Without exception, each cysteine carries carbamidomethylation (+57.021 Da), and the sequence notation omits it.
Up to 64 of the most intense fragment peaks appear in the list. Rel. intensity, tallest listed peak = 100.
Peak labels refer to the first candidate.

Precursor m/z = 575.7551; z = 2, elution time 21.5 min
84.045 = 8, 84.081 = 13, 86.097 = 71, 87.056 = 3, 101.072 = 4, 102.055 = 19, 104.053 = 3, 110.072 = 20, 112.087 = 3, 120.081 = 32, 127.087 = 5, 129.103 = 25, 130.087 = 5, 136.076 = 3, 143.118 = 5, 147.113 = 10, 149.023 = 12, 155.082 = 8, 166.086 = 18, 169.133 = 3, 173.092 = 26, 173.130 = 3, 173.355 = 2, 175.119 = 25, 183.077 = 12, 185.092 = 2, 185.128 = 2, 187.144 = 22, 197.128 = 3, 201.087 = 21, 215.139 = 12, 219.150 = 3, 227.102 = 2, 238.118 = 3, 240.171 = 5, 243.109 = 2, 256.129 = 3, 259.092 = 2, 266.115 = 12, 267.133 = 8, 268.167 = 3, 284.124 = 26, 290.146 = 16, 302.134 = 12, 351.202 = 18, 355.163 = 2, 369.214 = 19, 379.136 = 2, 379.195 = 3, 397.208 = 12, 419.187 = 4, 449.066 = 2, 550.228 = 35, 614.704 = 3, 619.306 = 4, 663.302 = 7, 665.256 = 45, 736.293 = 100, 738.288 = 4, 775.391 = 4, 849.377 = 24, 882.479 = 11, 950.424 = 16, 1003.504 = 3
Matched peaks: 84.045 = imm. E-H2O | 86.097 = imm. L/I | 102.055 = a1 | 104.053 = imm. M | 112.087 = imm. R-NH3 | 173.092 = a2 | 175.119 = y1 | 183.077 = b2-H2O | 185.128 = internal-IA | 187.144 = internal-TI-CO | 197.128 = internal-TI-H2O | 201.087 = b2 | 215.139 = internal-TI | 284.124 = b3-H2O | 290.146 = y2 | 302.134 = b3 | 397.208 = b4-H2O | 419.187 = y3 | 550.228 = y4 | 665.256 = y5 | 736.293 = y6 | 849.377 = y7 | 950.424 = y8
Potential peptides: {"EATIADMEDR": 0.99}
Modifications: none
Chemical formula: C45H75N13O20S
Monoisotopic mass: 1149.4972 Da
Mass error: -1.4 ppm
Explained intensity: 63%
Cleavages seen: 8 of 9
Neutral mass: 1149.496 Da

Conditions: Species: Homo sapiens. The sample: run type: fraction series; strain: Hep3B; material: cells; health: hepatocellular carcinoma; method: Q Exactive, data-dependent LC-MS/MS; fraction: fraction 9. Fragmentation by HCD.